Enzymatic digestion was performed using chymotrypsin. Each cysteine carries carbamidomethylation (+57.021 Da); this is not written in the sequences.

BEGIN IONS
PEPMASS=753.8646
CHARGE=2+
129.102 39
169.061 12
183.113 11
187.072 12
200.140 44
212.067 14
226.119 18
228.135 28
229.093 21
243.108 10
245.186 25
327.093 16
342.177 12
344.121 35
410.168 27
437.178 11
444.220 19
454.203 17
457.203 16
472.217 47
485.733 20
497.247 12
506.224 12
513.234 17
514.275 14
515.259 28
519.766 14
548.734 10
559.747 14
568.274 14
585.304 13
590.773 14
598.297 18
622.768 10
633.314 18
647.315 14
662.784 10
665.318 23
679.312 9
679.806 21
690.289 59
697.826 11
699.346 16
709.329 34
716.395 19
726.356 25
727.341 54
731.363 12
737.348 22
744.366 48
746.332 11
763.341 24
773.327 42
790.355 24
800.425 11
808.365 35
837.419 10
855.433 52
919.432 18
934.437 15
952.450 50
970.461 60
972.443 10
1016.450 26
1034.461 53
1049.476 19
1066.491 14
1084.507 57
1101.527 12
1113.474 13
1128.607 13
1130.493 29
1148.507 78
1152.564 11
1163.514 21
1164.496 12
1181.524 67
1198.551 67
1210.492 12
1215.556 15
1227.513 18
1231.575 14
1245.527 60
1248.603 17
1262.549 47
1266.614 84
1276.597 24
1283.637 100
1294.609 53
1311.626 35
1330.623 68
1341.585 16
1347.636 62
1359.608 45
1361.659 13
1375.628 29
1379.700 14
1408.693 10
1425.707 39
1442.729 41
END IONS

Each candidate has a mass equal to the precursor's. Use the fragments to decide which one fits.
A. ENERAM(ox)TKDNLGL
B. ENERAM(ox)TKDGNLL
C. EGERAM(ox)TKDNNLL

EGERAM(ox)TKDNNLL, choice C.

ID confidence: high
Annotation: 1148.507 -> b10, 1198.551 -> b11-CH4SO, 1347.636 -> a12, 1245.527 -> b11-NH3, 970.461 -> b9-CH4SO, 690.289 -> b6, 1084.507 -> b10-CH4SO, 727.341 -> b7-CH4SO, 1034.461 -> b9, 855.433 -> b8-CH4SO, 1262.549 -> b11, 472.217 -> b4, 773.327 -> b7-H2O, 1311.626 -> b12-CH4SO, 344.121 -> int(DNN), 1375.628 -> b12, 1130.493 -> b10-H2O, 1016.450 -> b9-H2O, 245.186 -> y2, 679.806 -> b12-NH3 2+, 444.220 -> a4, 716.395 -> y6, 919.432 -> b8, 454.203 -> b4-H2O, 457.203 -> int(DNNL), 342.177 -> int(NNL), 187.072 -> b2, 169.061 -> b2-H2O, 622.768 -> b11-H2O 2+, 679.312 -> b12-H2O 2+